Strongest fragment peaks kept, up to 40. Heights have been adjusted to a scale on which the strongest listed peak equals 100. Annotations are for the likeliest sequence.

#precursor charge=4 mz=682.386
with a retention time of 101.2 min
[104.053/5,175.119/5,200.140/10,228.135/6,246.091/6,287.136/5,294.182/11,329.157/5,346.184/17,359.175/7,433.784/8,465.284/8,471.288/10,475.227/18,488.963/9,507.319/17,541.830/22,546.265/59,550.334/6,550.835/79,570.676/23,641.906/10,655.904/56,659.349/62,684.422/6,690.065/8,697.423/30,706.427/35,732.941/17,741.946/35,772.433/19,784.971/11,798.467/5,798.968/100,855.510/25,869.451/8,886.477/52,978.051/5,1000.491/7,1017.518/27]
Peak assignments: 175.119 = y1 +R, 346.184 = y3 +NG, 475.227 = y4 +E, 546.265 = y5 +A, 659.349 = y6 +L, 772.433 = y7 +L, 886.477 = y8 +N, 1017.518 = y9 +M, 433.784 = b2 2+ +(tmtpro)-EK(tmtpro), 507.319 = b3 2+ +F, 550.835 = b4 2+ +S, 655.904 = b6 2+ +PL, 706.427 = b7 2+ +T, 741.946 = b8 2+ +A, 798.968 = b9 2+ +N, 855.510 = b10 2+ +L, 978.051 = b12 2+ +MN, 329.157 = y3-NH3, 869.451 = y8-NH3, 1000.491 = y9-NH3, 541.830 = b4-H2O 2+, 697.423 = b7-H2O 2+, 732.941 = b8-H2O 2+, 200.140 = internal NL-CO, 228.135 = internal NL, 246.091 = internal MN, 287.136 = internal TAN, 359.175 = internal NLM, 104.053 = immonium M
Suggested sequence: (tmtpro)-EK(tmtpro)FSPLTANLMNLLAENGR 99%
Elemental formula: C108[13C]14H202N28[15N]4O35S
Intensity explained: 87%
Cleavages seen: 15 of 18
Measured neutral mass: 2725.515 Da

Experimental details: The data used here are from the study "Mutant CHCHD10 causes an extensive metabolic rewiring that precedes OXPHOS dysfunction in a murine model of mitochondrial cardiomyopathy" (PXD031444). The material is from Mus musculus. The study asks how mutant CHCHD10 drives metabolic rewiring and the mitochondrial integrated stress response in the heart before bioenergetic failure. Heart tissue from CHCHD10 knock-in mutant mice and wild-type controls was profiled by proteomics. Sample details: material: heart. Protease for the digest: trypsin. The instrument in this experiment was Orbitrap Fusion Lumos; ions were fragmented by HCD.